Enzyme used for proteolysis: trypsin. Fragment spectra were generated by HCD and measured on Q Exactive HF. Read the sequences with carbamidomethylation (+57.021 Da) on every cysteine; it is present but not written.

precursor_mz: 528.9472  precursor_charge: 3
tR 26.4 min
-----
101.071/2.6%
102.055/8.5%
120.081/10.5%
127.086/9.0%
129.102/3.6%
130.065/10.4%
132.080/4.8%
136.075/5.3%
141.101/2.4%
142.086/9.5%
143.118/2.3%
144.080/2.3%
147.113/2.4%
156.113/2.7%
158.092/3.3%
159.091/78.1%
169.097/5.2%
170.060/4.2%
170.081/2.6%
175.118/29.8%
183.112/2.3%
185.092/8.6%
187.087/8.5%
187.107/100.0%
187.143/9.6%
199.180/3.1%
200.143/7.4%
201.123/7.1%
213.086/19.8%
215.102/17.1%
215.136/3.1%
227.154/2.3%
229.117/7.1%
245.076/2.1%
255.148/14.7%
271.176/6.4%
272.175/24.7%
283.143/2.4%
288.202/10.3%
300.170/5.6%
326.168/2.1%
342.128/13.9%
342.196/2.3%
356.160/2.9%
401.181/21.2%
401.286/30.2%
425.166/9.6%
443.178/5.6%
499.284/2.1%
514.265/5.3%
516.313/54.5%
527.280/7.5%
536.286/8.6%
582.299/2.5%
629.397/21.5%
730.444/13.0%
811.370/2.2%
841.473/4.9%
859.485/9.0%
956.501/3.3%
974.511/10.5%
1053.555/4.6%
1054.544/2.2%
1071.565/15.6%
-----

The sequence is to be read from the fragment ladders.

The 3+ precursor ion, m/z 528.9472, has neutral mass 1583.820 Da.

y ions read from the C-terminal end; the starting point is water plus a proton (19.018):
y1 175.118: +156.100 = R
y2 288.202: +113.084 = L/I
y3 401.286: +113.084 = L/I
y4 516.313: +115.027 = D
y5 629.397: +113.084 = L/I
y6 730.444: +101.047 = T
y7 859.485: +129.041 = E
y8 974.511: +115.026 = D
y9 1071.565: +97.054 = P
MH+ - last y ion: 513.26 = a gap that this step does not resolve

b series from the N-terminal end, starting value H+ (1.007):
b2 215.102: +214.095 = a gap, perhaps D + V
b3 401.181: +186.079 = W
b4 514.265: +113.084 = L/I

Sequence with mass gaps: [gap 214.095]WLPDETLDLLR. Read L as L or I.

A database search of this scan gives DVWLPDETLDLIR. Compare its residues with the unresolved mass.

214.095 Da is DV, whose residues add up to 214.095.
Peptide mass: 1583.820 Da (calculated).

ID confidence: very strong
Peak assignments: 102.06 Imm-E; 158.09 y1-NH3; 159.09 Imm-W; 175.12 y1; 185.09 PD-CO internal; 187.11 a2; 187.14 TL-CO internal; 201.12 LD-CO internal; 213.09 PD internal; 215.10 b2; 215.14 TL internal; 229.12 LD internal; 245.08 DE internal; 271.18 y2-NH3; 272.18 WL-CO internal; 288.20 y2; 300.17 WL internal; 326.17 LPD internal; 342.13 PDE internal; 401.18 b3; 401.29 y3; 443.18 PDET internal; 499.28 y4-NH3; 514.27 b4; 516.31 y4; 527.28 y9-H2O²⁺; 536.29 y9²⁺; 629.40 y5; 730.44 y6; 841.47 y7-H2O; 859.49 y7; 956.50 y8-H2O; 974.51 y8; 1053.56 y9-H2O; 1054.54 y9-NH3; 1071.57 y9